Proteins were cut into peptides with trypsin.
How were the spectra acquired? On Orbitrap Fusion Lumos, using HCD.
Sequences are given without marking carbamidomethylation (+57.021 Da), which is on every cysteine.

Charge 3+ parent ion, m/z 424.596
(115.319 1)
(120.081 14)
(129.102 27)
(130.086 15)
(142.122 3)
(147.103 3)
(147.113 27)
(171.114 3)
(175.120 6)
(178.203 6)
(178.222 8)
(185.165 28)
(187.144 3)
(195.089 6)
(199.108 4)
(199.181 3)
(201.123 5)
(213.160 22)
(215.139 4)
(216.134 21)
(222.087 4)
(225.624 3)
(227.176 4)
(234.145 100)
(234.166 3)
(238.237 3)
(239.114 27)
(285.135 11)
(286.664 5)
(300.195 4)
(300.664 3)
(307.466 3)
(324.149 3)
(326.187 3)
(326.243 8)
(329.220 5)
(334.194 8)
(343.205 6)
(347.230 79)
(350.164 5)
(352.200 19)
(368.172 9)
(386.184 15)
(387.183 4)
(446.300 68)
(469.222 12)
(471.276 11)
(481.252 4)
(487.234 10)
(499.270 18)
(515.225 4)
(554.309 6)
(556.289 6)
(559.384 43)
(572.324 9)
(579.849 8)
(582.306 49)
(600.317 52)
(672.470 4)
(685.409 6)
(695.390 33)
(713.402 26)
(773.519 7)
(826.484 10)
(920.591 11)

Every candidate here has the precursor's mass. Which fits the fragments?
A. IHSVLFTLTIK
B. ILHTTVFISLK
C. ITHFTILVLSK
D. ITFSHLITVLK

Answer: C (ITHFTILVLSK).

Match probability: 0.99
Explained peaks:
m/z 120.081: imm(F)
m/z 129.102: y1-H2O
m/z 130.086: y1-NH3
m/z 147.113: y1
m/z 185.165: int LV-CO
m/z 187.144: a2
m/z 199.181: int IL-CO
m/z 201.123: int LS
m/z 213.160: int LV
m/z 215.139: b2
m/z 216.134: y2-H2O
m/z 227.176: int IL
m/z 234.145: y2
m/z 239.114: int TH
m/z 285.135: int HF
m/z 300.195: int VLS
m/z 300.664: b5^2+
m/z 326.243: int ILV
m/z 329.220: y3-H2O
m/z 334.194: b3-H2O
m/z 347.230: y3
m/z 352.200: b3
m/z 368.172: int THF-H2O
m/z 386.184: int THF
m/z 446.300: y4
m/z 471.276: a4
m/z 481.252: b4-H2O
m/z 487.234: int THFT
m/z 499.270: b4
m/z 559.384: y5
m/z 572.324: a5
m/z 579.849: y10^2+
m/z 582.306: b5-H2O
m/z 600.317: b5
m/z 672.470: y6
m/z 685.409: a6
m/z 695.390: b6-H2O
m/z 713.402: b6
m/z 773.519: y7
m/z 826.484: b7
m/z 920.591: y8